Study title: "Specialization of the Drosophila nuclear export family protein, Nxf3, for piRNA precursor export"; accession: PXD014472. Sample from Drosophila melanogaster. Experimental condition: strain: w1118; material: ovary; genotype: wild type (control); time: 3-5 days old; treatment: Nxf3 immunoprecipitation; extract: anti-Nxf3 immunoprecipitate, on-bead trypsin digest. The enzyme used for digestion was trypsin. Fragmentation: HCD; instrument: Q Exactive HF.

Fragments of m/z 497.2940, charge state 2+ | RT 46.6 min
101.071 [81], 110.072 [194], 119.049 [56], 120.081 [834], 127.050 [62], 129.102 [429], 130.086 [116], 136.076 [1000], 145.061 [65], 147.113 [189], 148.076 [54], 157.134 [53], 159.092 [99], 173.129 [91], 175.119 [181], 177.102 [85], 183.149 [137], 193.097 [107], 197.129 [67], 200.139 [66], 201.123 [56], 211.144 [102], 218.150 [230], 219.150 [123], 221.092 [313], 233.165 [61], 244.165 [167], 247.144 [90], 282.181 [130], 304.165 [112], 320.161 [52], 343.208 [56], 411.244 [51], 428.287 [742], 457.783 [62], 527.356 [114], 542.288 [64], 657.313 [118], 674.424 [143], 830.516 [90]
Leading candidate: YGVFVPIAK (near certain)
Mods: none
Precursor error: +4.0 ppm
Explained intensity: 77%
Bonds covered: 7 of 8
Measured neutral mass: 992.573 Da
Residues the ladder does not order: P6-I7
Fragment ions: y1 at 147.11; y2 at 218.15; y4 at 428.29; y5 at 527.36; y6 at 674.42; y8 at 830.52; b2 at 221.09; b3 at 320.16; y1-H2O at 129.10; y1-NH3 at 130.09; y2-H2O at 200.14; y2-NH3 at 201.12; a2 at 193.10; int(PI-CO) at 183.15; int(VP) at 197.13; int(PI) at 211.14; int(VF-CO) at 219.15; int(VF) at 247.14; int(PIA) at 282.18; int(GVF) at 304.17; Imm-F at 120.08; Imm-Y at 136.08